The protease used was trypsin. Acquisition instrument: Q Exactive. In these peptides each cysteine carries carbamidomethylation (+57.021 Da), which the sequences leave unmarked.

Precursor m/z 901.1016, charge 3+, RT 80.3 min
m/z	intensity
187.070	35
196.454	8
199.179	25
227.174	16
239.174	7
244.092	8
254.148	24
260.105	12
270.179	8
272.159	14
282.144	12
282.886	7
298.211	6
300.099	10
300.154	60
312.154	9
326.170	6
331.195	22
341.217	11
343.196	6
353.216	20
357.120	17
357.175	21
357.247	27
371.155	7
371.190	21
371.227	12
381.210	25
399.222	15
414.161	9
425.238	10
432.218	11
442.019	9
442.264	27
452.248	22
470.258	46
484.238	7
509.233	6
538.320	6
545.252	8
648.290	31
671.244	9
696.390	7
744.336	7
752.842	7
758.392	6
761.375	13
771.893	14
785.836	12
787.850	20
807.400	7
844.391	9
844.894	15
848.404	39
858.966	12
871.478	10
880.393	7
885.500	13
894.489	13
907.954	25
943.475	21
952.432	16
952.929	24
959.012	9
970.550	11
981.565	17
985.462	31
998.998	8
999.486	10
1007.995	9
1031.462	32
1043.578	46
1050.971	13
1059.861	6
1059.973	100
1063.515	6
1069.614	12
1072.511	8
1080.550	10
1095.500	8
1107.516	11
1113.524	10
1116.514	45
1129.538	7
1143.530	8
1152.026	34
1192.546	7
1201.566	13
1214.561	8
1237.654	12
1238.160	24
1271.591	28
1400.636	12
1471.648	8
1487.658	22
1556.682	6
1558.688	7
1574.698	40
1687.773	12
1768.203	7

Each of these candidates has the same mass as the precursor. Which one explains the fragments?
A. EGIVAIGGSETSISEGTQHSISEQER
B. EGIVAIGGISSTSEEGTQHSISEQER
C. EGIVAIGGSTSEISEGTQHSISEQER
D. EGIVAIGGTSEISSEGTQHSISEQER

D, which is EGIVAIGGTSEISSEGTQHSISEQER.

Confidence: very strong, 99%
Annotated peaks:
mz,ion
187.070,b2
270.179,internal-GIV
272.159,a3
282.144,b3-H2O
300.154,b3
341.217,internal-GIVA
371.227,a4
381.210,b4-H2O
399.222,b4
432.218,y3
442.264,a5
452.248,b5-H2O
470.258,b5
648.290,y5
744.336,y13++
761.375,y6
787.850,y14++
844.391,y15++
844.894,y15++ iso1
848.404,y7
952.432,y17++
952.929,y17++ iso1
985.462,y8
1031.462,y19++
1050.971,y20-H2O++
1059.973,y20++
1095.500,y9-H2O
1107.516,y21-H2O++
1113.524,y9
1116.514,y21++
1143.530,y22-NH3++
1152.026,y22++
1201.566,y23++
1214.561,y10
1271.591,y11
1400.636,y12
1487.658,y13
1556.682,y14-H2O
1574.698,y14
1687.773,y15